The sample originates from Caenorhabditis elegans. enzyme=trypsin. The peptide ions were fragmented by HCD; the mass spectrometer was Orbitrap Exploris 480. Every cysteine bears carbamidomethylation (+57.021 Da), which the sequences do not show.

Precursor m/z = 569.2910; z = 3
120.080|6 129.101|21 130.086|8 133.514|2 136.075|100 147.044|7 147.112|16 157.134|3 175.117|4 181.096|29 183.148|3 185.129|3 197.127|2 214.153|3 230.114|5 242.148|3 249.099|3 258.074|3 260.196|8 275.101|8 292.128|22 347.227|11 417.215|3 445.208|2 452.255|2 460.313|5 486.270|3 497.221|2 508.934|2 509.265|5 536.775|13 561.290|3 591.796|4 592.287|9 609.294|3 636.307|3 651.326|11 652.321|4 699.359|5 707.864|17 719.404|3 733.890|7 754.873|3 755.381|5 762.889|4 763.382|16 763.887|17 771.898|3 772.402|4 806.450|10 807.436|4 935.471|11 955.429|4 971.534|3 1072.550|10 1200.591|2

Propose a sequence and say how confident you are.
  YQLTQHESCVLSLK (99%)

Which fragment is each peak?
y1-H2O at 129.101; y1-NH3 at 130.086; imm. Y at 136.075; y1 at 147.112; QL-CO internal at 214.153; TQ internal at 230.114; QL internal at 242.148; y2 at 260.196; b2-NH3 at 275.101; b2 at 292.128; y3 at 347.227; y4 at 460.313; y9^2+ at 536.775; y10-H2O^2+ at 591.796; y10-NH3^2+ at 592.287; y11^2+ at 651.326; y12-NH3^2+ at 699.359; y12^2+ at 707.864; y6 at 719.404; y13-H2O^2+ at 762.889; y13-NH3^2+ at 763.382; y13-NH3^2+ isotope at 763.887; y13^2+ at 771.898; y13^2+ isotope at 772.402; y7 at 806.450; y8 at 935.471; y9 at 1072.550; y10 at 1200.591